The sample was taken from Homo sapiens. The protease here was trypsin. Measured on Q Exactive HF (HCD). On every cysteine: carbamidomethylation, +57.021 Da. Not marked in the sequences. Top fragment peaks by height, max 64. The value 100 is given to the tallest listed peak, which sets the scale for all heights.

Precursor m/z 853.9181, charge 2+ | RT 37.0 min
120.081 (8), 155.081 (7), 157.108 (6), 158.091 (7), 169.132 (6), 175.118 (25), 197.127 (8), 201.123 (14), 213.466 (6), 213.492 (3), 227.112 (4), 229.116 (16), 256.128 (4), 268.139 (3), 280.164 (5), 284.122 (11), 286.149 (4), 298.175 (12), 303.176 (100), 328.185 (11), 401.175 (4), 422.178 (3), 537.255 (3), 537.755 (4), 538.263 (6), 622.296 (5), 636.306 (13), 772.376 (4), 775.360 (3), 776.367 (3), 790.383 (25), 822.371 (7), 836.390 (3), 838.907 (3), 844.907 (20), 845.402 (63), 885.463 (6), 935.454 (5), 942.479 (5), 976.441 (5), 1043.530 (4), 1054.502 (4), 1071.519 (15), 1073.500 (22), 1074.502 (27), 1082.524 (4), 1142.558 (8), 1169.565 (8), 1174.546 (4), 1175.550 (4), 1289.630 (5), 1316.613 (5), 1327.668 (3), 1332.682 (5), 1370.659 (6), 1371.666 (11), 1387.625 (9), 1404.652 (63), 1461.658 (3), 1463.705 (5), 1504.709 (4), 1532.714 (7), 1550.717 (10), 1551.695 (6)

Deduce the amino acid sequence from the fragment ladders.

Precursor at m/z 853.9181 and 2+, hence neutral mass 1705.822 Da.

y ladder as read from the C-terminus, with water plus a proton (19.018) as the base:
y1 175.118: +156.100 = R
y 303.176: +128.058 = possibly Q, or A + G
y 636.306: +333.130 = possibly F + W, or M(+15.99) + W
y 822.371: +186.065 = possibly W, or A + D, or E + G
y 935.454: +113.083 = L/I
y 1082.524: +147.070 = F
y 1169.565: +87.041 = S
y 1463.705: +294.140 = perhaps F + F
y 1550.717: +87.012 = S
MH+ - last y ion: 156.11 = R

The b-ion series, read from the N-terminus, with a start of 1.007 (one proton):
b 772.376: +771.369 = an unassigned stretch
b 885.463: +113.087 = L/I
b 942.479: +57.016 = G
b 1071.519: +129.040 = E
b 1142.558: +71.039 = A
b 1289.630: +147.072 = F
b 1404.652: +115.022 = D
b 1461.658: +57.006 = G
b 1532.714: +71.056 = A
(MH+ - H2O) less the final b ion: 156.10 = R

Combined: RS(294.140 Da)SFLGEAFDGAR. These steps give only the mass of each gap. Any L could be I.

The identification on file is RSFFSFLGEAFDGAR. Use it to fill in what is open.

The gap of 294.140 is FF, calculated 294.137.
The peptide's calculated mass is 1705.821 Da.

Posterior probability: 99%
Explained peaks: y1 175.12; y3 303.18; y6 636.31; y8 822.37; y9 935.45; y10 1082.52; y11 1169.57; y12 1316.61; y13 1463.71; y14 1550.72; b6 772.38; b7 885.46; b8 942.48; b9 1071.52; b10 1142.56; b11 1289.63; b12 1404.65; b13 1461.66; b14 1532.71; y1-H2O 157.11; y1-NH3 158.09; y3-NH3 286.15; y4-NH3 401.18; b2-NH3 227.11; b9-NH3 1054.50; b12-NH3 1387.63; a9 1043.53; a14 1504.71; prec-H2O++ 844.91; prec-NH3++ 845.40; imm F 120.08